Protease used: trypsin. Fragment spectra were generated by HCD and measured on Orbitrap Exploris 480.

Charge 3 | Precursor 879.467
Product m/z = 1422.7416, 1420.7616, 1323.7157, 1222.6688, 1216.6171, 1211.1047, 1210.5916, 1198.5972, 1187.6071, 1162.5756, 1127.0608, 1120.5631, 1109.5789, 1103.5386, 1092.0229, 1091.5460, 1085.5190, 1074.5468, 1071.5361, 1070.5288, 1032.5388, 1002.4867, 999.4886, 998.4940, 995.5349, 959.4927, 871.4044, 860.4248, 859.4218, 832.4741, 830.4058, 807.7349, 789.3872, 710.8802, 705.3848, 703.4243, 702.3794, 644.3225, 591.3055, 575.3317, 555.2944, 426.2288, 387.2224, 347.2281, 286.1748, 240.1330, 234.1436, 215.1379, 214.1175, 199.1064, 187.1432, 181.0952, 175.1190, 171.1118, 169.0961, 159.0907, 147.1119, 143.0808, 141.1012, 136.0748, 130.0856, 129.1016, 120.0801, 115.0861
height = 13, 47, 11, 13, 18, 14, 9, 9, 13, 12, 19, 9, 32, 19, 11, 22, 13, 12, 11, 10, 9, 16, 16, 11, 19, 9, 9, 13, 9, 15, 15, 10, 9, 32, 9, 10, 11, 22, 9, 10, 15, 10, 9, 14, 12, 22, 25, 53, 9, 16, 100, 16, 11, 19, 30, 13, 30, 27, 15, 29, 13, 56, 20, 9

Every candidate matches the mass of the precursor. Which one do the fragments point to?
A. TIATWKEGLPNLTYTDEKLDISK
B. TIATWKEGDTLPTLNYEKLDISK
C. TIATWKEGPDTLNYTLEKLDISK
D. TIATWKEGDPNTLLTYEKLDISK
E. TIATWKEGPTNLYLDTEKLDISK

B (TIATWKEGDTLPTLNYEKLDISK).

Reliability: 0.99
Assignments: y1-H2O (129.1016); y1-NH3 (130.0856); Y immonium (136.0748); y1 (147.1119); W immonium (159.0907); internal PT-CO (171.1118); internal PT-H2O (181.0952); a2 (187.1432); internal PT (199.1064); b2 (215.1379); y2 (234.1436); b3 (286.1748); y3 (347.2281); b4 (387.2224); y9++ (555.2944); y5 (575.3317); y12-NH3++ (702.3794); y6 (703.4243); y12++ (710.8802); y7 (832.4741); y17-H2O++ (959.4927); y8 (995.5349); b9 (1002.4867); y18++ (1032.5388); b10-H2O (1085.5190); b10 (1103.5386); y9 (1109.5789); b11-H2O (1198.5972); b11 (1216.6171); y10 (1222.6688); y11 (1323.7157); y12 (1420.7616)